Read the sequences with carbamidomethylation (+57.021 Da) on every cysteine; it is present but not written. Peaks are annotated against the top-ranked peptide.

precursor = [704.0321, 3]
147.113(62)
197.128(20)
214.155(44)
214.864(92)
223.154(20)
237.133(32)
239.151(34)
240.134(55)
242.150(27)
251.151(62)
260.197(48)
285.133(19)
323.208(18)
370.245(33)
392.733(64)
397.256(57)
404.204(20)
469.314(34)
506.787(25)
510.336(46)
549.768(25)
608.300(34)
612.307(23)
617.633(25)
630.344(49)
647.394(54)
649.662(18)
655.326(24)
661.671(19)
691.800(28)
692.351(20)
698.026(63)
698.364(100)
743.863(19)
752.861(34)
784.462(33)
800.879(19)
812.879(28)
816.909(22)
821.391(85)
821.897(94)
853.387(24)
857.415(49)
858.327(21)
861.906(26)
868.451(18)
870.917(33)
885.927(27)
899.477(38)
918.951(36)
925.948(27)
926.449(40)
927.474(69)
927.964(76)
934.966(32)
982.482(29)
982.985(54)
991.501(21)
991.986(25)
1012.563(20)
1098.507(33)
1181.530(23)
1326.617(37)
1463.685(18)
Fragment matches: y1 (147.113), y2 (260.197), y3 (397.256), y4 (510.336), y5 (647.394), y6 (784.462), y6^2+ (392.733), y7 (899.477), y8 (1012.563), y8^2+ (506.787), y12^2+ (752.861), y13^2+ (821.391), y14^2+ (870.917), y15^2+ (927.474), y16^2+ (991.501), b3 (370.245), b4 (469.314), b7 (868.451), b9 (1098.507), b9^2+ (549.768), b11 (1326.617), b12 (1463.685), b13^2+ (800.879), b14^2+ (857.415), b15^2+ (925.948), b16^2+ (982.482), y12-H2O^2+ (743.863), y13-NH3^2+ (812.879), y14-H2O^2+ (861.906), y15-NH3^2+ (918.951), y16-NH3^2+ (982.985), b2-H2O (239.151), b2-NH3 (240.134), prec-H2O^3+ (698.026), prec-NH3^3+ (698.364), internal QI-CO (214.155), internal HL-CO (223.154), internal VH (237.133), internal QI (242.150), internal HL (251.151), internal HF (285.133), y13^2+ iso1 (821.897), b15^2+ iso1 (926.449)
Leading candidate: KQIVHFDDDIDHHLHLK - 0.99
Monoisotopic mass: 2109.0756 Da
Precursor error: -0.5 ppm
Share of listed intensity explained: 73%
Observed mass: 2109.074 Da
Order not fixed by the main ion series: F6-D7

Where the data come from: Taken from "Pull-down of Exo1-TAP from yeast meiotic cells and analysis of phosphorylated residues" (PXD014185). Species sampled: Saccharomyces cerevisiae. The peptides result from digestion with trypsin. Setup: Q Exactive HF-X, HCD.